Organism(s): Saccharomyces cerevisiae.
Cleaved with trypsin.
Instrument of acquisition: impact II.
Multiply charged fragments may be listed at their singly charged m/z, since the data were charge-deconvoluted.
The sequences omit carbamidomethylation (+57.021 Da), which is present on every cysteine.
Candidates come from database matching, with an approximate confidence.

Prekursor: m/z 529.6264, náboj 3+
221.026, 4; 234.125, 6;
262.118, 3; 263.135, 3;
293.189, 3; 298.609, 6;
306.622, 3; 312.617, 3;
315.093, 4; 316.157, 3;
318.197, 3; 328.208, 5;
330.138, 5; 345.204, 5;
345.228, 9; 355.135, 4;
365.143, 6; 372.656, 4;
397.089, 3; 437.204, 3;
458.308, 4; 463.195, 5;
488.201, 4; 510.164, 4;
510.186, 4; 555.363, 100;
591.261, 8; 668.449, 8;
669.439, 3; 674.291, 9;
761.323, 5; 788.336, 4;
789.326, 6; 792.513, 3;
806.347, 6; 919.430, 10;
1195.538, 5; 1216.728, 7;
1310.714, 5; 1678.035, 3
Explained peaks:
345.228  y3
458.308  y4
555.363  y5
668.449  y6
262.118  b2
463.195  b4
591.261  b5
806.347  b7
919.430  b8
674.291  b6-H2O
788.336  b7-H2O
789.326  b7-NH3
234.125  a2
Top candidate: NFSNQTNILPIVAR
P(correct): 0.99
Modified residues: none
Calculated mass: 1585.8576 Da
Share of listed intensity explained: 61%
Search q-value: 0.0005
Protein match: Exoribonuclease II, mitochondrial (DSS1, P39112)
Protein positions: 241-254
Observed mass: 1585.857 Da
Order not shown by the fragments: N1-F2, S3-N4, T6-N7, V12-R14